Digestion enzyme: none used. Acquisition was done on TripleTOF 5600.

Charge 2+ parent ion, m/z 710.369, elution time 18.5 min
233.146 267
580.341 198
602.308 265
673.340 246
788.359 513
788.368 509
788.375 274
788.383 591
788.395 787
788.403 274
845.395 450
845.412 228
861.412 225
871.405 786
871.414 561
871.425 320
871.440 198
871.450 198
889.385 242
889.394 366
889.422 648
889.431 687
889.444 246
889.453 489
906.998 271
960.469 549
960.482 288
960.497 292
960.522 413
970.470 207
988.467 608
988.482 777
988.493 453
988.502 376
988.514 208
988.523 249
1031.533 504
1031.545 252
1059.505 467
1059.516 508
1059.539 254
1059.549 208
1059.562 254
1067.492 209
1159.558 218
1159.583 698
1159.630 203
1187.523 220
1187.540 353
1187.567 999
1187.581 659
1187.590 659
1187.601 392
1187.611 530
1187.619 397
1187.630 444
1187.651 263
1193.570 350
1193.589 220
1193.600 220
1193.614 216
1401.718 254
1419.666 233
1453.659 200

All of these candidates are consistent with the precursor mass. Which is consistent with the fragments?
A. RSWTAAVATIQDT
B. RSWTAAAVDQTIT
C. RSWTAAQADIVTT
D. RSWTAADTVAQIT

Answer: D, RSWTAADTVAQIT. Tally of matched b and y ions: 3 for A, 5 for B, 3 for C and 9 for D.

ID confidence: 99%
Fragment annotation: y2 at 233.146, b5 at 602.308, b6 at 673.340, b7 at 788.368, a8 at 861.412, b8-H2O at 871.405, y9-H2O at 871.450, b8 at 889.422, y9 at 889.453, a9 at 960.482, b9-H2O at 970.470, b9 at 988.482, a10 at 1031.533, b10 at 1059.516, y11-NH3 at 1159.558, a11 at 1159.583, b11 at 1187.581